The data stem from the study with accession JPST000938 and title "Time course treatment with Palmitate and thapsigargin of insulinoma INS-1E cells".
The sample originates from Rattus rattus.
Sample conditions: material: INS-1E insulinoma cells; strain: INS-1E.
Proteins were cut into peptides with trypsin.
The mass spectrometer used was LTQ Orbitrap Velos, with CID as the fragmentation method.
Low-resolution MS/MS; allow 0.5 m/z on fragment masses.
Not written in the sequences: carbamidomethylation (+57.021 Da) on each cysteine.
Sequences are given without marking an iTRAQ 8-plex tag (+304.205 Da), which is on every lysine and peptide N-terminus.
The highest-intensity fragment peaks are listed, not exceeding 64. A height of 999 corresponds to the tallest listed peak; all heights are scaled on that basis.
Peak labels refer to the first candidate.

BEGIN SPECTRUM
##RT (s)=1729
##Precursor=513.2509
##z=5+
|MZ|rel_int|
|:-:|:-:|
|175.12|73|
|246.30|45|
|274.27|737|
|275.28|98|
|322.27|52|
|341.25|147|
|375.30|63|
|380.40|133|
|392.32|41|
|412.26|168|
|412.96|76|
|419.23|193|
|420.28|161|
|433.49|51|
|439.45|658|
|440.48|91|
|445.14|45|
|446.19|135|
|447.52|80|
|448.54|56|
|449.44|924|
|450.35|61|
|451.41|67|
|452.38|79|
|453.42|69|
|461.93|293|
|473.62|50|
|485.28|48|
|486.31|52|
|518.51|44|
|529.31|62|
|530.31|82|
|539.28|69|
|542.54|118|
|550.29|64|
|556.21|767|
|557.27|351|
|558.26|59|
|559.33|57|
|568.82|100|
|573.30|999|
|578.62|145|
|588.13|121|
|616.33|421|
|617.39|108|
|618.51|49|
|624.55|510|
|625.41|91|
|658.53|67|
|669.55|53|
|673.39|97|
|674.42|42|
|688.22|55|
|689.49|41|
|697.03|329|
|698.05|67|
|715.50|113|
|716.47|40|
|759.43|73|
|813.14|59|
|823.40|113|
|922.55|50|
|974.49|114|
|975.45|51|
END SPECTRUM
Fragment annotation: 175.12 y1, 274.27 y2, 446.19 y4, 673.39 y6, 624.55 y11++, 556.21 y14+++, 449.44 b5++, 813.14 b11++, 542.54 b11+++, 588.13 b12+++, 539.28 b2-H2O, 529.31 a2, 674.42 y6 13C
Ranked matches: {"DHPQDFRDPPDHQNLGDVR": "98%"}
Theoretical neutral mass: 2561.2314 Da
Precursor mass error: -5.2 ppm
Cleavages seen: 8 of 18
Neutral mass: 2561.218 Da
Residues whose order the peaks leave open: D1-D5, F6-D8, P9-D11, N14-L15, G16-D17